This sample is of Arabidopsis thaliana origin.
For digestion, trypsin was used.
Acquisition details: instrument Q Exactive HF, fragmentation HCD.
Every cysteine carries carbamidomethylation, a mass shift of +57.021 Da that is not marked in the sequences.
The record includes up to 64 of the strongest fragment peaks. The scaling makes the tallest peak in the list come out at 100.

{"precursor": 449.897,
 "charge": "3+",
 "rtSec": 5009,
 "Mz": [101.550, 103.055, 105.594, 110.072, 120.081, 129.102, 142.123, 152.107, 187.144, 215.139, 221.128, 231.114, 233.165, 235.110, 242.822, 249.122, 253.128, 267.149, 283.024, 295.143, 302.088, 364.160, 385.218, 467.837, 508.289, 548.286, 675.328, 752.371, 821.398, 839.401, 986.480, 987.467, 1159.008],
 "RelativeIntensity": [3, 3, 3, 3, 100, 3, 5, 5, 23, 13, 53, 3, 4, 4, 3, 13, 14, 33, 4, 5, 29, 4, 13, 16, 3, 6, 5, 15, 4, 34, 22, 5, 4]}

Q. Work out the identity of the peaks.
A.
385.218: y_3
548.286: y_4
752.371: y_6
839.401: y_7
986.480: y_8
215.139: b_2
129.102: y_1-H2O
821.398: y_7-H2O
187.144: a_2
221.128: int(TF-CO)
231.114: int(TF-H2O)
249.122: int(TF)
267.149: int(FF-CO)
295.143: int(FF)
110.072: Imm-H
120.081: Imm-F

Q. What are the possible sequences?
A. ITFFSGFYHTK 0.99

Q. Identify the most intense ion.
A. Identity of m/z 120.081: Imm-F - the immonium ion of phenylalanine.

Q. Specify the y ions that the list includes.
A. y3, y4, y6, y7 and y8.

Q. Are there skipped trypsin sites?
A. Zero.

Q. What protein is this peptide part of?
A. F17A17.37 protein (ATHA2-1, Q9SFB1), residues 334 to 344 (not unique: other genes encoding it, 1).